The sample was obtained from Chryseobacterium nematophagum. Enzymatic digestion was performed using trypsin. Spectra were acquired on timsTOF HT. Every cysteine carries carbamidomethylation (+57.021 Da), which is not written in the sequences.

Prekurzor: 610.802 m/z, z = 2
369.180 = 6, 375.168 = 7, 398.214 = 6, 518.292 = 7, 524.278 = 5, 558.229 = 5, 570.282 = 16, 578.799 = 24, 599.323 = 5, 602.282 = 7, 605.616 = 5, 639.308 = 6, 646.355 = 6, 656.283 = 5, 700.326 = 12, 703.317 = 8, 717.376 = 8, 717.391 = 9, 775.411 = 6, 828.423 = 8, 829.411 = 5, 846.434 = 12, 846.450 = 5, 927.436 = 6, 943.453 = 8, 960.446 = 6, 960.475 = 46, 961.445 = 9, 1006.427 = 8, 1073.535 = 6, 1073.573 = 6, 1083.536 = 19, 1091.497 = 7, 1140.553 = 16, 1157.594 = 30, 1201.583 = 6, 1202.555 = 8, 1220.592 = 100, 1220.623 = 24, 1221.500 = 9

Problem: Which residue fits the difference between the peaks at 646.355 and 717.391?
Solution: Spacing 71.036 -> alanine (A), residue mass 71.037.

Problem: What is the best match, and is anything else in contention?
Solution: M(ox)INEAQKENK
Certainty: 99%

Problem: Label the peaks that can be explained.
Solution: [(518.292, "y4+"), (646.355, "y5+"), (717.391, "y6+"), (846.434, "y7+"), (960.475, "y8+"), (1073.573, "y9+"), (375.168, "b3+"), (703.317, "b6+"), (960.446, "b8+"), (828.423, "y7-H2O+"), (829.411, "y7-NH3+"), (943.453, "y8-NH3+"), (558.229, "b5-NH3+"), (639.308, "b6-CH4SO+"), (578.799, "parent-CH4SO++"), (602.282, "parent-NH3++"), (1220.592, "parent+")]